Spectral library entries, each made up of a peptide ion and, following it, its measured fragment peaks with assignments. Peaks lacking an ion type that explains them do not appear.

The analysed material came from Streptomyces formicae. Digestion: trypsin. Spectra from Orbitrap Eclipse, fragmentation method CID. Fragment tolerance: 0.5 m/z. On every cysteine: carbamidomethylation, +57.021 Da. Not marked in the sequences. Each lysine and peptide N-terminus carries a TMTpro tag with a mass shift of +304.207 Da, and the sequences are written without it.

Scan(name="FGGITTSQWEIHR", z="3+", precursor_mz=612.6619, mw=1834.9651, peaks={679.45: (100.0, "b4"), 740.39: (94.7, "y5"), 554.34: (83.2, "y4"), 432.26: (62.9, "b6-H2O^2"), 780.48: (61.1, "b5"), 831.91: (50.8, "b12^2"), 566.34: (49.9, "b3"), 425.25: (48.3, "y3"), 680.38: (47.0, "b4 M+1"), 868.43: (37.4, "y6"), 312.20: (33.6, "y2"), 1096.65: (31.8, "b8"), 955.53: (31.3, "y7"), 555.33: (30.9, "y4 M+1"), 781.45: (30.4, "b5 M+1"), 528.80: (29.0, "y8^2"), 1097.61: (26.6, "b8 M+1"), 567.24: (22.3, "b3 M+1")})
Match confidence: almost certain, 99%

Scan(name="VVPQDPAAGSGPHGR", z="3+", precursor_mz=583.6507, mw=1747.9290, peaks={453.72: (100.0, "y10^2"), 843.54: (68.8, "b5"), 503.37: (58.0, "b2"), 667.31: (31.4, "y7"), 906.53: (26.2, "y10"), 738.40: (19.8, "y8"), 844.51: (18.0, "b5 M+1"), 506.36: (14.0, "b7^2 or y5-NH3"), 623.79: (13.2, "y13^2"), 728.54: (12.9, "b4"), 369.58: (9.7, "y8^2"), 511.26: (9.4, "y11^2"), 523.31: (9.3, "y5"), 610.31: (8.6, "y6"), 504.33: (8.5, "b2 M+1"), 404.28: (8.5, "b1"), 668.25: (8.2, "y7 M+1"), 444.68: (7.1, "y10-H2O^2"), 907.47: (6.7, "y10 M+1"), 809.37: (6.7, "y9"), 466.21: (6.6, "y4")})
Match confidence: almost certain, 99%